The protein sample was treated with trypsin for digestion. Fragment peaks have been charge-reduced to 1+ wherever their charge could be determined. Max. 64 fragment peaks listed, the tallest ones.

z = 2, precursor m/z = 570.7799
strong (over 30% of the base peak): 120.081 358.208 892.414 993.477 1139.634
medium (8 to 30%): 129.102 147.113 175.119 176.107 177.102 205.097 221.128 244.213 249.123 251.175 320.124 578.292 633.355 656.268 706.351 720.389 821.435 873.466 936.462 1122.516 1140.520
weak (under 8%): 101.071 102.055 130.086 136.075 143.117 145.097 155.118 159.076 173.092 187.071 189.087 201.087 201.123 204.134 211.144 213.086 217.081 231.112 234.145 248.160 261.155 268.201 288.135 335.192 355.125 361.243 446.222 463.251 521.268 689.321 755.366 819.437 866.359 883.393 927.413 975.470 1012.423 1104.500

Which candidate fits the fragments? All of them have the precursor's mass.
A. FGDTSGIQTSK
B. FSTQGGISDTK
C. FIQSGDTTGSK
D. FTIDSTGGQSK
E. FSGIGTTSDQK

Answer: A
The counts of b and y ions that match are 11 for A, 3 for B, 4 for C, 4 for D and 2 for E.

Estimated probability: 0.99
Assignments:
ion	m/z
Imm-Q	101.071
Imm-F	120.081
y1-18	129.102
y1-17	130.086
y1	147.113
a2	177.102
b2	205.097
y2	234.145
b3	320.124
y3	335.192
y4-17	446.222
y4	463.251
y6	633.355
y7	720.389
y8	821.435
y9	936.462
y10-18	975.470
y10	993.477